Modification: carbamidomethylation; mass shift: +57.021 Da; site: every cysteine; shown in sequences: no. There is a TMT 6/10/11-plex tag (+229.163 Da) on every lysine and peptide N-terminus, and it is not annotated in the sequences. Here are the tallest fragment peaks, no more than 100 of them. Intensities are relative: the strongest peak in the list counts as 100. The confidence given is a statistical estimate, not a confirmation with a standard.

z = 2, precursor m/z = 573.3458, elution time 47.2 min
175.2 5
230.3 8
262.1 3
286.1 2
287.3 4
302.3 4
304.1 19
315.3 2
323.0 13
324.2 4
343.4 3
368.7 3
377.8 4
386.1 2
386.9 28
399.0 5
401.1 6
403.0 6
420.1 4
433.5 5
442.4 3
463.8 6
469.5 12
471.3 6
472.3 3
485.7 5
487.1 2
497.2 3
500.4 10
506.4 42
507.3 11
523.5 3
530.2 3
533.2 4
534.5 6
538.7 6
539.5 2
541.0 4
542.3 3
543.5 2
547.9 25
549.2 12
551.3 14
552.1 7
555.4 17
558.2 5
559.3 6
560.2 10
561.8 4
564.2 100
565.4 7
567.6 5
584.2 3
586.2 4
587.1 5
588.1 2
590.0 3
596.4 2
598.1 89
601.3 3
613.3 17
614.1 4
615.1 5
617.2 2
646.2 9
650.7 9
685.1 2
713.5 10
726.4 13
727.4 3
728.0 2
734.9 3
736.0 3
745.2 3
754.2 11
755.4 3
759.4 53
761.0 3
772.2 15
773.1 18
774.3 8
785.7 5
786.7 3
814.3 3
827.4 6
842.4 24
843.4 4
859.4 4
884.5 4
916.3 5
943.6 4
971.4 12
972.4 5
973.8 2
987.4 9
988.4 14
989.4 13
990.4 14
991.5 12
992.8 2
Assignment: GNVLLTGSR [99%]
Mods: only the fixed ones
Explained intensity: 25%
Backbone bonds with an ion: 8 of 8
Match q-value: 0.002
Source protein: HECT-type E3 ubiquitin transferase (Herc1, E9PZP8)
Precursor neutral mass: 1144.677 Da
Stretches of unproven order: none
Fragment assignments: 262.1 (y2); 401.1 (b2); 420.1 (y4); 500.4 (b3); 533.2 (y5); 564.2 (precursor-H2O++); 596.4 (b4-NH3); 613.3 (b4); 614.1 (b4 iso1); 646.2 (y6); 726.4 (b5); 827.4 (b6); 842.4 (y8-NH3); 843.4 (y8-NH3 iso1); 859.4 (y8); 884.5 (b7); 971.4 (b8); 972.4 (b8 iso1)

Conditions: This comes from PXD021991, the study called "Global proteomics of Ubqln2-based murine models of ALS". Organisms in this study: Homo sapiens and Mus musculus. Sample details: material: hippocampus; tmt channels: Ubqln2 knockout and wild type littermates mixed; method: TMT10-plex SPS-MS3, Orbitrap Fusion; fraction: 10. The digesting enzyme was trypsin. Ions fragmented via CID. MS2 resolution: low (0.5 m/z tolerance).